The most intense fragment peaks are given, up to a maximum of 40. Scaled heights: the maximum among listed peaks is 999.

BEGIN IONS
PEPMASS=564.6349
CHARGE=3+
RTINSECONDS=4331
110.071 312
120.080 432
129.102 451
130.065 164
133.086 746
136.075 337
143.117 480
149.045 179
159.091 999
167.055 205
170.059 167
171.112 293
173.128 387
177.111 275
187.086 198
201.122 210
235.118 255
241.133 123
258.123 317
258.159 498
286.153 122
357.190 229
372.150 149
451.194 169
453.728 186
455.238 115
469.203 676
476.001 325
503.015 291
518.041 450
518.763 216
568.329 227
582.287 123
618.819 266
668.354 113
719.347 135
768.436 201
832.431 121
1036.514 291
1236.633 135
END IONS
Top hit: VAWVTVGFLHIPHSE - 99%
Modified residues: none | Elemental formula: C81H118N20O20 | Precursor error: -0.2 ppm | Backbone bonds with an ion: 9 of 14 | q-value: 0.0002 | Source protein: Diamine oxidase [copper-containing] (AOC1, P19801) | Species: Homo sapiens | Observed mass: 1690.883 Da | Order not fixed by the main ion series: V1-A2, T5-V6, G7-F8, H13-E15
Peak assignments:
| m/z | ion |
|---|---|
| 110.071 | immonium H |
| 120.080 | immonium F |
| 143.117 | a2 |
| 159.091 | immonium W |
| 171.112 | b2 |
| 173.128 | int VT-28 |
| 201.122 | int VT |
| 235.118 | int PH |
| 258.123 | int AW |
| 258.159 | int WV-28 |
| 286.153 | int WV |
| 357.190 | b3 |
| 372.150 | y3 |
| 451.194 | y4-18 |
| 455.238 | int GFLH |
| 469.203 | y4 |
| 518.763 | y9^2 |
| 582.287 | y5 |
| 618.819 | y11^2 |
| 668.354 | y12^2 |
| 719.347 | y6 |
| 832.431 | y7 |
| 1036.514 | y9 |
| 1236.633 | y11 |

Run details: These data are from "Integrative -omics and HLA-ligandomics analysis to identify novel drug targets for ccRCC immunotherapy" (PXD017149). Species sampled: Homo sapiens. HLA ligandomics of clear cell renal cell carcinoma tumors, paired non-tumor kidney tissue and benign tissues was used to find tumor-exclusive HLA-presented peptides. These were intersected with ccRCC-enriched pathway genes from transcriptomics to propose immunotherapy targets. Sample conditions: material: tumor tissue; clinical group: clear cell renal cell carcinoma; extract: HLA class II peptides (Tü39 and L243 immunoprecipitation). Was there a digestion step? No, the peptides were measured without protease treatment. Measured on LTQ Orbitrap (HCD).